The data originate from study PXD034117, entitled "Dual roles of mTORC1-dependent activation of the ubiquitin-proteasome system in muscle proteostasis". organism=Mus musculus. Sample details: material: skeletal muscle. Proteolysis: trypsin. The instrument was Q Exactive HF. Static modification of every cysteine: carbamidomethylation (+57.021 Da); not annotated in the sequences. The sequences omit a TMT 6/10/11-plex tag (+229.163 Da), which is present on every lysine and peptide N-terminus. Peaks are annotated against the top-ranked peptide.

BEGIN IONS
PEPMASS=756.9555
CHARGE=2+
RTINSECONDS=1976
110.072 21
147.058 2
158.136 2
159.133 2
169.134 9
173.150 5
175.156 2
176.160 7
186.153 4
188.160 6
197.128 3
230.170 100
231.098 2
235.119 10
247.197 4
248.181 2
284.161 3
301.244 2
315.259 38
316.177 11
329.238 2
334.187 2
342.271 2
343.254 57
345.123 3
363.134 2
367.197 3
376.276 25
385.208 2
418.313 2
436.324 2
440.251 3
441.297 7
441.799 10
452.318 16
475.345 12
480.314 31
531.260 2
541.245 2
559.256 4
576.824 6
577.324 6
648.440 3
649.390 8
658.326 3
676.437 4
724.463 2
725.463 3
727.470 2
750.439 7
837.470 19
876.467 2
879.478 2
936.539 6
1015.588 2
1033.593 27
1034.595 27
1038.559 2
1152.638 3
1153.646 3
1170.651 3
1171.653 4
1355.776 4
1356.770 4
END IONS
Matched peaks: 376.276 -> y1 | 475.345 -> y2 | 936.539 -> y6 | 1033.593 -> y7 | 1170.651 -> y8 | 343.254 -> b1 | 480.314 -> b2 | 1038.559 -> b7 | 1015.588 -> y7-H2O | 1152.638 -> y8-H2O | 576.824 -> y8-H2O++ | 315.259 -> a1 | 452.318 -> a2 | 235.119 -> int(HP) | 559.256 -> int(PNTVM[Oxidation]) | 658.326 -> int(PNTVM[Oxidation]V) | 110.072 -> immonium H | 230.170 -> tag ion | 577.324 -> y8-H2O++ isotope | 1034.595 -> y7 isotope | 1153.646 -> y8-H2O isotope | 1171.653 -> y8 isotope
Sequence: IHPNTVM[Oxidation]VK [99%]
Modifications: oxidation on M7 | Molecular formula: C62[13C]8H119N15[15N]2O17S | Calculated monoisotopic mass: 1511.8900 Da | Intensity explained: 71% | Bond coverage: 5 of 8 | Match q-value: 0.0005 | From protein: Solute carrier family 35 member G2 (Slc35g2, D3YVE8) | Position in protein: 17-25 | Protein's organism: Mus musculus | Neutral mass: 1511.896 Da